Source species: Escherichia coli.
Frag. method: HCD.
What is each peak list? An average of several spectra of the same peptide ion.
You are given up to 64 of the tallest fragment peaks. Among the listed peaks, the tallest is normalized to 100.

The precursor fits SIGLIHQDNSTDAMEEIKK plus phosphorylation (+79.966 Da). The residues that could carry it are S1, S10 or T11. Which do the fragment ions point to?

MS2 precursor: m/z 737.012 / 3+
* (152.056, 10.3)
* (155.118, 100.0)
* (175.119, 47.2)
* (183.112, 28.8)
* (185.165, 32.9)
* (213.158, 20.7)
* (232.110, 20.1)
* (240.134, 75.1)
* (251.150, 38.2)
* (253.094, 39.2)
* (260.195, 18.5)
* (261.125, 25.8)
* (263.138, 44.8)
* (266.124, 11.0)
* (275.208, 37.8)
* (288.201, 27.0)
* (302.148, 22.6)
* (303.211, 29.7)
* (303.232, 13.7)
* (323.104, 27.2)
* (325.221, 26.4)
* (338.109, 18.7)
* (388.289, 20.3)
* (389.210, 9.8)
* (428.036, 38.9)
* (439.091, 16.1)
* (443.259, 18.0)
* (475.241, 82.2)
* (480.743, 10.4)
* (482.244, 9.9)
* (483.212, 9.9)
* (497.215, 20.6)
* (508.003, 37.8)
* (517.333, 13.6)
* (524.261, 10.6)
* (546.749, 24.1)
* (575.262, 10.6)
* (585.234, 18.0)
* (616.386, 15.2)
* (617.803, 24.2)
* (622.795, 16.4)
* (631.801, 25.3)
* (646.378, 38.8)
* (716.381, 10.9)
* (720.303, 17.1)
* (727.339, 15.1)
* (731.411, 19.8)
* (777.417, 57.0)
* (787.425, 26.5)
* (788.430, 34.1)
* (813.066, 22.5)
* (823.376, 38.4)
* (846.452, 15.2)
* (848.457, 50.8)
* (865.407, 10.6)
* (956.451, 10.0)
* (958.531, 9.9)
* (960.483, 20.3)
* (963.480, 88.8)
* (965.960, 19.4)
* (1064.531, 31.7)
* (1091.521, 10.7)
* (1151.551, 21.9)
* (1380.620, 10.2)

S(+79.97)IGLIHQDNSTDAMEEIKK, modified at S1. Looking at b3 at 338.109, y14++ at 823.376 and y10 at 1151.551, the match is with S1, not with S10. Evidence: y14++ at 823.376, y9 at 1064.531 and y10 at 1151.551. Fits S1. Does not fit T11.

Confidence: 99%
Peak annotations:
mz,ion
275.208,y2
388.289,y3
517.333,y4
646.378,y5
777.417,y6
389.210,y6++
848.457,y7
963.480,y8
482.244,y8++
1064.531,y9
1151.551,y10
1380.620,y12
823.376,y14++
338.109,b3
956.451,y17-NH3++
183.112,b2-H3PO4
240.134,b3-H3PO4
731.411,b7-H3PO4
846.452,b8-H3PO4
960.483,b9-H3PO4
480.743,b9-H3PO4++
524.261,b10-H3PO4++
253.094,a2